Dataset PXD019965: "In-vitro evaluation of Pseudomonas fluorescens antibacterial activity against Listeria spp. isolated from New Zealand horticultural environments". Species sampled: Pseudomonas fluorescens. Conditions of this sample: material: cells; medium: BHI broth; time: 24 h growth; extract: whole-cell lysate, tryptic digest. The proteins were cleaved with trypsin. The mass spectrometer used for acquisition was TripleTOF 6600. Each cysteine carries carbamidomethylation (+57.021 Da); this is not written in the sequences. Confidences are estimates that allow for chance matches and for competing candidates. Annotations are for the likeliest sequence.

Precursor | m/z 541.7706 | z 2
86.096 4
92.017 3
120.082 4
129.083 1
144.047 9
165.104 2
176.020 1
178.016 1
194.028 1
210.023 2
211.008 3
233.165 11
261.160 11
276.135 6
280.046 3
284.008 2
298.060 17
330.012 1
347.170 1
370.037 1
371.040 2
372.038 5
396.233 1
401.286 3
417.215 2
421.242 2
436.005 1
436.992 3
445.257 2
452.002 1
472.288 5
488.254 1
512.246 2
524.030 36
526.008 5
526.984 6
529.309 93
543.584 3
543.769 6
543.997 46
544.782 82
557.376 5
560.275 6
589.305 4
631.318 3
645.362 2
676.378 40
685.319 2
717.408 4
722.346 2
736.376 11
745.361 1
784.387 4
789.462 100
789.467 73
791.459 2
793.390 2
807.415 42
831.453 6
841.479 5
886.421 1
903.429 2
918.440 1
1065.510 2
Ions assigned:
417.215	y4
589.305	y6 +AT
736.376	y7 +F
807.415	y8 +A
276.135	b2 +FQ
347.170	b3 +A
918.440	y9-NH3
120.082	F immonium
ID: FQAFATGQGR - 90%
Mods: none | Elemental formula: C48H71N15O14 | Monoisotopic mass: 1081.5305 Da | Bonds covered: 4 of 9 | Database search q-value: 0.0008 | Source protein: Protease inhibitor I42 family protein (IM720_06665, A0A7M2JBV6) | Position in protein: 94-103 | Organism: Pseudomonas fluorescens | Observed mass: 1081.527 Da | Residues the ladder does not order: F1-Q2, A5-T6, G7-R10